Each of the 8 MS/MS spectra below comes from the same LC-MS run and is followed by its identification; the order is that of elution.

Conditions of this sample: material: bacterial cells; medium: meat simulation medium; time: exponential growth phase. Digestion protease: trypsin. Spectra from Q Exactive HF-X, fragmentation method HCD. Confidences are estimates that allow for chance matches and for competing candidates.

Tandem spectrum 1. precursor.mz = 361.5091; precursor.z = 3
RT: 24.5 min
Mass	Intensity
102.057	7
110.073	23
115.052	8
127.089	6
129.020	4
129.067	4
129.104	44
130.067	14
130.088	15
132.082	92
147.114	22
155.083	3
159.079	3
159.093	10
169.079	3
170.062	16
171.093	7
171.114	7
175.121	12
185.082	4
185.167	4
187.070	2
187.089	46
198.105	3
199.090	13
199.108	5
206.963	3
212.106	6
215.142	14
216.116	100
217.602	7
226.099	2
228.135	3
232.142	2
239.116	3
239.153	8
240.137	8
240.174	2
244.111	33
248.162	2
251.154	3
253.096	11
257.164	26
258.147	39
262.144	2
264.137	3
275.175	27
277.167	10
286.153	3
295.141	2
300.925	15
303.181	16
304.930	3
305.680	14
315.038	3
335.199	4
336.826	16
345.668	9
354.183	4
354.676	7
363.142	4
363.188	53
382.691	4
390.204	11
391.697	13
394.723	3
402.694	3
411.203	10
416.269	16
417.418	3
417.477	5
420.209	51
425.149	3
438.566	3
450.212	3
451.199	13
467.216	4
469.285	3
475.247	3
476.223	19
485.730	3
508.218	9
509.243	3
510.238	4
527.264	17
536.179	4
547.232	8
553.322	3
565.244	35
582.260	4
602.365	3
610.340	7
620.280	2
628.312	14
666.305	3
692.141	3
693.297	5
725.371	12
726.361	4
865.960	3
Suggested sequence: GWGGPTHDQK (high)
Calculated mass: 1081.4941 Da
What each peak is: 110.073 (immonium H) | 115.052 (int(GG)) | 127.089 (int(GP-CO)) | 129.104 (y(1)-H2O) | 130.088 (y(1)-NH3) | 147.114 (y(1)) | 155.083 (int(GP)) | 159.093 (immonium W) | 171.114 (int(PT-CO)) | 187.089 (y(3)-NH3^2+) | 199.108 (int(PT)) | 212.106 (int(GGP)) | 216.116 (a(2)) | 226.099 (b(2)-H2O) | 239.116 (int(TH)) | 244.111 (b(2)) | 253.096 (int(HD)) | 257.164 (y(2)-H2O) | 258.147 (y(2)-NH3) | 264.137 (y(4)^2+) | 275.175 (y(2)) | 354.183 (y(6)-H2O^2+) | 354.676 (y(6)-NH3^2+) | 363.188 (y(6)^2+) | 382.691 (y(7)-H2O^2+) | 390.204 (y(3)) | 391.697 (y(7)^2+) | 411.203 (y(8)-H2O^2+) | 420.209 (y(8)^2+) | 451.199 (int(PTHD)) | 510.238 (y(4)-NH3) | 527.264 (y(4)) | 628.312 (y(5)) | 725.371 (y(6))

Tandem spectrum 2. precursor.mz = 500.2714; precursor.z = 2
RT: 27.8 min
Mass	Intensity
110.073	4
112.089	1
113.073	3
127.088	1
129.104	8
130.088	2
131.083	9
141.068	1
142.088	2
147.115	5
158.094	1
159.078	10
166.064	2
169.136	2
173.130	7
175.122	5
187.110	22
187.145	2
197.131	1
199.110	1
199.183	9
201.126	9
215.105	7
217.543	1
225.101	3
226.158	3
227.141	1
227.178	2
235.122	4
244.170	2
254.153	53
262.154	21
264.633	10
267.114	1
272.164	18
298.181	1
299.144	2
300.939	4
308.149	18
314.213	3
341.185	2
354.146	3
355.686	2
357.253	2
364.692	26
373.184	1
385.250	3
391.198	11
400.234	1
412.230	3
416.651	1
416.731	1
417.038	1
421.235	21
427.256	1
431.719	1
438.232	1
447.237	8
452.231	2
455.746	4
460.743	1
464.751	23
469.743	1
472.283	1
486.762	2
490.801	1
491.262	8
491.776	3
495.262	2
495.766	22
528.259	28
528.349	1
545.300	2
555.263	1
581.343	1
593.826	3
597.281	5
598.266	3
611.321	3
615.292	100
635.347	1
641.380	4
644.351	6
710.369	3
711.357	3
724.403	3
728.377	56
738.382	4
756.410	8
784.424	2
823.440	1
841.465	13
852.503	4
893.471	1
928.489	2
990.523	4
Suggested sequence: ASLLSHESR (high)
Calculated mass: 998.5145 Da
What each peak is: 110.073 (immonium H) | 112.089 (immonium R-NH3) | 131.083 (a(2)) | 141.068 (b(2)-H2O) | 158.094 (y(1)-NH3) | 159.078 (b(2)) | 173.130 (int(SL-CO)) | 175.122 (y(1)) | 199.183 (int(LL-CO)) | 201.126 (int(SL)) | 225.101 (int(SH)) | 227.178 (int(LL)) | 244.170 (a(3)) | 254.153 (b(3)-H2O) | 262.154 (y(2)) | 264.633 (y(4)^2+) | 267.114 (int(HE)) | 272.164 (b(3)) | 299.144 (y(5)-H2O^2+) | 308.149 (y(5)^2+) | 314.213 (int(SLL)) | 354.146 (int(SHE)) | 355.686 (y(6)-H2O^2+) | 357.253 (a(4)) | 364.692 (y(6)^2+) | 373.184 (y(3)-H2O) | 385.250 (b(4)) | 391.198 (y(3)) | 412.230 (y(7)-H2O^2+) | 421.235 (y(7)^2+) | 455.746 (y(8)-H2O^2+) | 464.751 (y(8)^2+) | 472.283 (b(5)) | 491.262 (p-H2O^2+) | 528.259 (y(4)) | 597.281 (y(5)-H2O) | 598.266 (y(5)-NH3) | 615.292 (y(5)) | 710.369 (y(6)-H2O) | 711.357 (y(6)-NH3) | 728.377 (y(6)) | 738.382 (b(7)) | 841.465 (y(7)) | 928.489 (y(8))

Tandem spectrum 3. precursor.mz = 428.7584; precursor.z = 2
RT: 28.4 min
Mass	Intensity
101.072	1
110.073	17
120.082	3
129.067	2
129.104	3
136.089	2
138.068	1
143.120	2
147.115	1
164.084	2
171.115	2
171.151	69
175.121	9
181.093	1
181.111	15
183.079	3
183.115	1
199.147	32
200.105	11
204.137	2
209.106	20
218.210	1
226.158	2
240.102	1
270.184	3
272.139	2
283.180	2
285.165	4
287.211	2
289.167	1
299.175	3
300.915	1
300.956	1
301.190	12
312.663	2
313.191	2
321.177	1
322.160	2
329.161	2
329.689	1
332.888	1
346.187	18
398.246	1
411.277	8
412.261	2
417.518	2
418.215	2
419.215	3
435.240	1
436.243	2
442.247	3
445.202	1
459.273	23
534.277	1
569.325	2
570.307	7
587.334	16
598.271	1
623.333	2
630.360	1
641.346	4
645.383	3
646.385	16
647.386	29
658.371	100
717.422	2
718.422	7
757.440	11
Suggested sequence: VVAQIGNR (high)
Calculated mass: 855.4926 Da
What each peak is: 101.072 (immonium Q) | 143.120 (int(VA-CO)) | 171.115 (int(VA)) | 171.151 (a(2)) | 175.121 (y(1)) | 199.147 (b(2)) | 200.105 (int(AQ)) | 270.184 (b(3)) | 272.139 (y(2)-NH3) | 289.167 (y(2)) | 299.175 (int(VAQ)) | 313.191 (int(AQI)) | 321.177 (y(6)-NH3^2+) | 329.161 (y(3)-NH3) | 329.689 (y(6)^2+) | 346.187 (y(3)) | 398.246 (b(4)) | 412.261 (int(VAQI)) | 442.247 (y(4)-NH3) | 459.273 (y(4)) | 570.307 (y(5)-NH3) | 587.334 (y(5)) | 641.346 (y(6)-NH3) | 658.371 (y(6)) | 757.440 (y(7))

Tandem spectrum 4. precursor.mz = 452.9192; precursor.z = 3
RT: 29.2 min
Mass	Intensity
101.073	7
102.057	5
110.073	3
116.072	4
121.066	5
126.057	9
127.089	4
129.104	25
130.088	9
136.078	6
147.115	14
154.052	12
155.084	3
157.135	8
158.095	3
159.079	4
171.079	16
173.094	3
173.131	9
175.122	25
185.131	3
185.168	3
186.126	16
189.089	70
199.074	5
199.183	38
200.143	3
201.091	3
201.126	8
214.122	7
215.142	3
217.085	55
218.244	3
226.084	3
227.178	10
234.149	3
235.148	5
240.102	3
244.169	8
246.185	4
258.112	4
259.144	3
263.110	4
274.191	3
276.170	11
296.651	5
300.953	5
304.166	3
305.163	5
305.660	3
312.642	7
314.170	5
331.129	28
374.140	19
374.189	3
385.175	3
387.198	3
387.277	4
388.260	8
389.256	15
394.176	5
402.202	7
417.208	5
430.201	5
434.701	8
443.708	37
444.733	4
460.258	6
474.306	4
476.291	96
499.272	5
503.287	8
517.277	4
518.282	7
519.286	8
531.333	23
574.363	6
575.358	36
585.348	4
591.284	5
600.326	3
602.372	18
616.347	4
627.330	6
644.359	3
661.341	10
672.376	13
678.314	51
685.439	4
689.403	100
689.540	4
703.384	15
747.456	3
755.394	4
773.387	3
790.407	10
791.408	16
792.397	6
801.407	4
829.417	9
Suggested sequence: ERVNQQAGSLVR (fairly high)
Calculated mass: 1355.7270 Da
What each peak is: 101.073 (immonium Q) | 102.057 (a(1)) | 158.095 (y(1)-NH3) | 175.122 (y(1)) | 274.191 (y(2)) | 305.163 (b(5)-H2O^2+) | 305.660 (b(5)-NH3^2+) | 314.170 (b(5)^2+) | 387.277 (y(3)) | 474.306 (y(4)) | 499.272 (b(4)) | 531.333 (y(5)) | 585.348 (y(6)-NH3) | 602.372 (y(6)) | 627.330 (b(5)) | 755.394 (b(6))

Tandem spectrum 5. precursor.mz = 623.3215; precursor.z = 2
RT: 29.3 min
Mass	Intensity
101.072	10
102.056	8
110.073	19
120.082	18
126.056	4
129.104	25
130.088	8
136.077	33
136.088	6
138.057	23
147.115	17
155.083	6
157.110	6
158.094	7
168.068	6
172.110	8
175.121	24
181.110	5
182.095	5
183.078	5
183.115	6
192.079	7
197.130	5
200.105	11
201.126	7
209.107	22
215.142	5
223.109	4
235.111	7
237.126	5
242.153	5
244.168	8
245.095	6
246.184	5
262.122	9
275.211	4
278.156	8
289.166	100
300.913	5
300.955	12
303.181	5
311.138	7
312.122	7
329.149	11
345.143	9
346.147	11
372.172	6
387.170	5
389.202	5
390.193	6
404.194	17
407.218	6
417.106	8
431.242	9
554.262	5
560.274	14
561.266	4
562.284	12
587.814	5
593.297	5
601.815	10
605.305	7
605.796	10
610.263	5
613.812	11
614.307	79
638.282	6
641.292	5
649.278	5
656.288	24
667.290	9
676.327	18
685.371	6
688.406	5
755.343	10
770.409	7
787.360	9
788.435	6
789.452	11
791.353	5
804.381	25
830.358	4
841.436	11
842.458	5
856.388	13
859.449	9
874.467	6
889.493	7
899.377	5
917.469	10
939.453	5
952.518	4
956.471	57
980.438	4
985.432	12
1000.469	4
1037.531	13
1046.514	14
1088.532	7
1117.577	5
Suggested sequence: AHYALQNSDVK (fairly high)
Calculated mass: 1244.6149 Da
What each peak is: 101.072 (immonium Q) | 110.073 (immonium H) | 129.104 (y(1)-H2O) | 130.088 (y(1)-NH3) | 136.077 (immonium Y) | 147.115 (y(1)) | 181.110 (a(2)) | 209.107 (b(2)) | 246.184 (y(2)) | 372.172 (b(3)) | 562.284 (y(5)) | 587.814 (y(10)^2+) | 614.307 (p-H2O^2+) | 874.467 (y(8)) | 1000.469 (b(9)) | 1037.531 (y(9))
Likely co-fragmented peptide: FNETNSDYTR (2+), giving 175.121 (y(1)) | 262.122 (b(2)) | 554.262 (y(4)) | 641.292 (y(5)) | 755.343 (y(6)) | 856.388 (y(7)) | 985.432 (y(8))

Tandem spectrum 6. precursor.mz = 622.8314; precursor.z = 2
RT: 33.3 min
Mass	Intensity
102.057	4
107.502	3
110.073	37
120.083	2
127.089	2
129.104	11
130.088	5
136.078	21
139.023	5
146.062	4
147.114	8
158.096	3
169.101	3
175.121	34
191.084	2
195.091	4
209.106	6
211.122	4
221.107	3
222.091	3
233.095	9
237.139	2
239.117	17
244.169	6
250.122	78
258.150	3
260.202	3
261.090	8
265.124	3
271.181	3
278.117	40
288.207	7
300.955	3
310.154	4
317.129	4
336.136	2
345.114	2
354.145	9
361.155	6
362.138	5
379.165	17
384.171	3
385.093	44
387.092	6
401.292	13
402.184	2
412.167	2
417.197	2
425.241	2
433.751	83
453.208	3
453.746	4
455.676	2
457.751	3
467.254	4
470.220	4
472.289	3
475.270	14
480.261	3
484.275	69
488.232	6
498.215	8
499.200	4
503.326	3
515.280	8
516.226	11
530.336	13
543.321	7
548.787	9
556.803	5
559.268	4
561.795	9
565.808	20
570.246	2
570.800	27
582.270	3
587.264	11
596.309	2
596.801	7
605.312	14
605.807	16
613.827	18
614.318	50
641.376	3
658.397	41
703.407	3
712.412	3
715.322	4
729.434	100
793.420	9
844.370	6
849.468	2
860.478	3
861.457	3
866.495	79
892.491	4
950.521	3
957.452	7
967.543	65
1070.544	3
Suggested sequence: NYTHAQELIR (high)
Calculated mass: 1243.6309 Da
What each peak is: 102.057 (immonium E) | 110.073 (immonium H) | 136.078 (immonium Y) | 158.096 (y(1)-NH3) | 175.121 (y(1)) | 209.106 (int(HA)) | 211.122 (int(TH-CO)) | 221.107 (int(TH-H2O)) | 239.117 (int(TH)) | 250.122 (a(2)) | 261.090 (b(2)-NH3) | 265.124 (int(YT)) | 271.181 (y(2)-NH3) | 278.117 (b(2)) | 288.207 (y(2)) | 310.154 (int(THA)) | 361.155 (b(3)-H2O) | 362.138 (b(3)-NH3) | 379.165 (b(3)) | 384.171 (int(YTH-H2O)) | 401.292 (y(3)) | 402.184 (int(YTH)) | 425.241 (y(7)-NH3^2+) | 433.751 (y(7)^2+) | 470.220 (b(8)-H2O^2+) | 475.270 (y(8)-H2O^2+) | 484.275 (y(8)^2+) | 488.232 (a(4)) | 498.215 (b(4)-H2O) | 499.200 (b(4)-NH3) | 516.226 (b(4)) | 530.336 (y(4)) | 556.803 (y(9)-H2O^2+) | 559.268 (a(5)) | 565.808 (y(9)^2+) | 587.264 (b(5)) | 613.827 (p-H2O^2+) | 614.318 (p-NH3^2+) | 641.376 (y(5)-NH3) | 658.397 (y(5)) | 712.412 (y(6)-NH3) | 715.322 (b(6)) | 729.434 (y(6)) | 844.370 (b(7)) | 849.468 (y(7)-NH3) | 866.495 (y(7)) | 950.521 (y(8)-NH3) | 957.452 (b(8)) | 967.543 (y(8)) | 1070.544 (b(9))

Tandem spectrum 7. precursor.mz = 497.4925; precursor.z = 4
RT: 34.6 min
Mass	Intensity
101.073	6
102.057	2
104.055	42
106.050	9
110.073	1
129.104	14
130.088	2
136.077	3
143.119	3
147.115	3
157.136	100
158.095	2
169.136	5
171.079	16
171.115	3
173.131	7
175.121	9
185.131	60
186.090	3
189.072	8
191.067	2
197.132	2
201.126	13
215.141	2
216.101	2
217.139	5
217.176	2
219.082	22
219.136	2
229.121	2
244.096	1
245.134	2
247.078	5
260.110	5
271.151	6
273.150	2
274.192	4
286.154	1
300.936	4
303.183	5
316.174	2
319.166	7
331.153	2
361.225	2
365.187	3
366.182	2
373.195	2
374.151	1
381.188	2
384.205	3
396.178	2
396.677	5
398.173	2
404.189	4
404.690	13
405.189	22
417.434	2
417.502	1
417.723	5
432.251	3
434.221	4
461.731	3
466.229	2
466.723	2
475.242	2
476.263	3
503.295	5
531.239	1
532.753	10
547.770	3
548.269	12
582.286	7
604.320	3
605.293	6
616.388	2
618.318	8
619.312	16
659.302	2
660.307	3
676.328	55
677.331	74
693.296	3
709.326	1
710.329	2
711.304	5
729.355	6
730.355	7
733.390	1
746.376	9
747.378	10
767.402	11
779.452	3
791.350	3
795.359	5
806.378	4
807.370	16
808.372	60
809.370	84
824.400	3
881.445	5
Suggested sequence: VEHEESLVDDTKEDVSR (fairly high)
Calculated mass: 1985.9178 Da
What each peak is: 102.057 (immonium E) | 110.073 (immonium H) | 158.095 (y(1)-NH3) | 175.121 (y(1)) | 201.126 (a(2)) | 229.121 (b(2)) | 245.134 (y(6)^3+) | 361.225 (y(3)) | 366.182 (b(3)) | 417.723 (y(7)^2+) | 466.229 (y(8)-H2O^2+) | 466.723 (y(8)-NH3^2+) | 475.242 (y(8)^2+) | 532.753 (y(9)^2+) | 582.286 (y(10)^2+) | 605.293 (y(5)) | 693.296 (b(6)-H2O) | 711.304 (b(6)) | 733.390 (y(6)) | 806.378 (b(7)-H2O) | 824.400 (b(7))
Likely co-fragmented peptide: DMQDALGDK (2+), giving 147.115 (y(1)) | 247.078 (b(2)) | 319.166 (y(3)) | 432.251 (y(4)) | 618.318 (y(6)) | 746.376 (y(7))

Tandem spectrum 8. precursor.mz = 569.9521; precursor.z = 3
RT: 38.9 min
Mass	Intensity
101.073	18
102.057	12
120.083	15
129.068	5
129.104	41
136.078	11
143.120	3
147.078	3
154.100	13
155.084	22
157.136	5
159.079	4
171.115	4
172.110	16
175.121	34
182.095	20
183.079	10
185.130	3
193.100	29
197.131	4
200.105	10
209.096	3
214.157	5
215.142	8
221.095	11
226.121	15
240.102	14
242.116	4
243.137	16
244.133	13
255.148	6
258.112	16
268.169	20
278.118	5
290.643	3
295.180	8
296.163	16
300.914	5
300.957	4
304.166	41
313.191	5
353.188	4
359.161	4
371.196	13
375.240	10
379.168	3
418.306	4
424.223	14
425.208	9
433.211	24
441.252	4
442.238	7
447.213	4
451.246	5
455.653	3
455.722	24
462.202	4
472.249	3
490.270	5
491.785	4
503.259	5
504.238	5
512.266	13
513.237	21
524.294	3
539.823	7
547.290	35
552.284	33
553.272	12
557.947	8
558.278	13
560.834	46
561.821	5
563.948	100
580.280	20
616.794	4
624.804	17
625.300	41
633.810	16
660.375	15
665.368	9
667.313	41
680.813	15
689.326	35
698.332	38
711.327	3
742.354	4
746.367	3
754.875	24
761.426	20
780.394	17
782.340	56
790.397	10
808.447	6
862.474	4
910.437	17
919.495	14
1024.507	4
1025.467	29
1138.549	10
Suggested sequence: QAIEQIDKDSFEER (high)
Calculated mass: 1706.8111 Da
What each peak is: 101.073 (a(1)) | 102.057 (immonium E) | 120.083 (immonium F) | 157.136 (int(AI-CO)) | 172.110 (a(2)) | 175.121 (y(1)) | 182.095 (b(2)-H2O) | 183.079 (b(2)-NH3) | 185.130 (int(AI)) | 200.105 (b(2)) | 215.142 (int(IE-CO)) | 240.102 (int(EQ-H2O)) | 243.137 (int(IE)) | 244.133 (int(DK)) | 258.112 (int(EQ)) | 290.643 (y(4)^2+) | 295.180 (b(3)-H2O) | 296.163 (b(3)-NH3) | 304.166 (y(2)) | 313.191 (b(3)) | 353.188 (int(IEQ-H2O)) | 359.161 (int(DKD)) | 371.196 (int(IEQ)) | 424.223 (b(4)-H2O) | 425.208 (b(4)-NH3) | 433.211 (y(3)) | 442.238 (b(4)) | 447.213 (y(7)-NH3^2+) | 455.722 (y(7)^2+) | 472.249 (int(IDKD)) | 512.266 (b(9)-H2O^2+) | 513.237 (y(8)^2+) | 552.284 (b(5)-H2O) | 553.272 (b(5)-NH3) | 563.948 (p-H2O^3+) | 580.280 (y(4)) | 624.804 (y(10)-H2O^2+) | 625.300 (y(10)-NH3^2+) | 633.810 (y(10)^2+) | 665.368 (b(6)-H2O) | 667.313 (y(5)) | 689.326 (y(11)-H2O^2+) | 698.332 (y(11)^2+) | 746.367 (y(12)-NH3^2+) | 754.875 (y(12)^2+) | 780.394 (b(7)-H2O) | 782.340 (y(6)) | 790.397 (y(13)^2+) | 910.437 (y(7)) | 1024.507 (b(9)-NH3) | 1025.467 (y(8)) | 1138.549 (y(9))